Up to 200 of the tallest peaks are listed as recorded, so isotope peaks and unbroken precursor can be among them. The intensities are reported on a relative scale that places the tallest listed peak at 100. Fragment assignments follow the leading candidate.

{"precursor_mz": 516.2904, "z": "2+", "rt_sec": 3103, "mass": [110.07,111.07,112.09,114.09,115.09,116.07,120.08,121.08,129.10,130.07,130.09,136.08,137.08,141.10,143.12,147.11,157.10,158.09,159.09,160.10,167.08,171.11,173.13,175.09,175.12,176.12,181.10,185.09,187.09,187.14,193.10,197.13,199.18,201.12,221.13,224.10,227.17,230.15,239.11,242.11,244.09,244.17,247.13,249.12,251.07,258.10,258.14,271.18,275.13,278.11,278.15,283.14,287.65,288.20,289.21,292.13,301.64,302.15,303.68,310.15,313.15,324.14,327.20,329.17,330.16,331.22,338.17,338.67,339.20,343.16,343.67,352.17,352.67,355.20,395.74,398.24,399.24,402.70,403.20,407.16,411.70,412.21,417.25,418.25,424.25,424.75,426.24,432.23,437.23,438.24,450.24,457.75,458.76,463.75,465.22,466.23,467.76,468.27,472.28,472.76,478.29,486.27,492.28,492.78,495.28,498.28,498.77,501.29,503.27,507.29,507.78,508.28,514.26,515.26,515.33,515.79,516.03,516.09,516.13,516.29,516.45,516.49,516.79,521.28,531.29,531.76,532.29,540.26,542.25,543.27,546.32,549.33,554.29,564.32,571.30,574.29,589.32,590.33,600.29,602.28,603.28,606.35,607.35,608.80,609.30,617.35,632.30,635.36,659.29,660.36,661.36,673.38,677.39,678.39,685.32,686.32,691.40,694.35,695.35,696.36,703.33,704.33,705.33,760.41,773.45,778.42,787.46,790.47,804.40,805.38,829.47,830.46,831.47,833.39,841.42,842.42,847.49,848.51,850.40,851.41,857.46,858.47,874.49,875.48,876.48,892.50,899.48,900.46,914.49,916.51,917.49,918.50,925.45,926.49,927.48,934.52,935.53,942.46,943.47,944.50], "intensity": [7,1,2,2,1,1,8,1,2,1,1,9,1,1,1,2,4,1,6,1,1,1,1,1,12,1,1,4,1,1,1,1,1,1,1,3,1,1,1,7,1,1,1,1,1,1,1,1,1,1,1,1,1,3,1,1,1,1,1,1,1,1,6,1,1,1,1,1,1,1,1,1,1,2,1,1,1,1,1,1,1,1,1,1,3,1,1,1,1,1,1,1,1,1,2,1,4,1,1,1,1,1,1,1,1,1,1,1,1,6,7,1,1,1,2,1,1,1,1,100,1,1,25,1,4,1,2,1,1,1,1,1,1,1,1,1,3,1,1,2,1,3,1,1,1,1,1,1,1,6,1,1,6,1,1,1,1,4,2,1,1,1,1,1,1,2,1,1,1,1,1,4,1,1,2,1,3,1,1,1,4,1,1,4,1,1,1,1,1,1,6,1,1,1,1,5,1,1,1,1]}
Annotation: 175.12: y1+ +R; 331.22: y2+ +R; 478.29: y3+ +F; 549.33: y4+ +A; 606.35: y5+ +G; 303.68: y5++; 677.39: y6+ +A; 790.47: y7+ +I; 395.74: y7++; 847.49: y8+ +G; 424.25: y8++; 934.52: y9+ +S; 467.76: y9++; 185.09: b2+ +PS; 242.11: b3+ +G; 355.20: b4+ +I; 426.24: b5+ +A; 554.29: b7+ +GA; 857.46: b9+ +FR; 158.09: y1-NH3+; 589.32: y5-NH3+; 660.36: y6-NH3+; 773.45: y7-NH3+; 830.46: y8-NH3+; 916.51: y9-H2O+; 917.49: y9-NH3+; 458.76: y9-H2O++; 167.08: b2-H2O+; 224.10: b3-H2O+; 157.10: a2+; 327.20: a4+; 398.24: a5+; 829.47: a9+; 507.29: precursor-H2O++; 507.78: precursor-NH3++; 516.29: precursor++; 143.12: int GI-CO; 171.11: int GI; 258.14: int SGI; 432.23: int GAFR; 112.09: R-NH3 immonium; 120.08: F immonium; 121.08: F immonium isotope; 176.12: y1+ isotope; 424.75: y8++ isotope; 468.27: y9++ isotope; 508.28: precursor-NH3++ isotope; 516.79: precursor++ isotope; 607.35: y5+ isotope; 661.36: y6-NH3+ isotope; 678.39: y6+ isotope; 831.47: y8-NH3+ isotope; 858.47: b9+ isotope; 918.50: y9-NH3+ isotope; 935.53: y9+ isotope
Interpretation: PSGIAGAFRR
How sure: very strong, 99%
Alternatives: none in contention
Mods: none
Monoisotopic mass: 1030.5672 Da
Precursor error: -0.9 ppm
Bond coverage: 9 of 9
Protein: ATP synthase F(0) complex subunit f, mitochondrial (Atp5mf, P56135)
Residues: 31-40
Organism: Mus musculus
Peptide ends: one end was not made by the enzyme

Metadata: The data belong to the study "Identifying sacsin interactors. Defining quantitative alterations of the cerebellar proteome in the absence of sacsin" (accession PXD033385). The study's record names Homo sapiens and Mus musculus. Experimental condition: strain: C57BL/6; material: cerebellum; genotype: Sacs knockout; extract: whole tissue lysate (8 M urea); method: Orbitrap Exploris 480. Proteins were subjected to digestion with trypsin. The spectra were recorded with HCD fragmentation.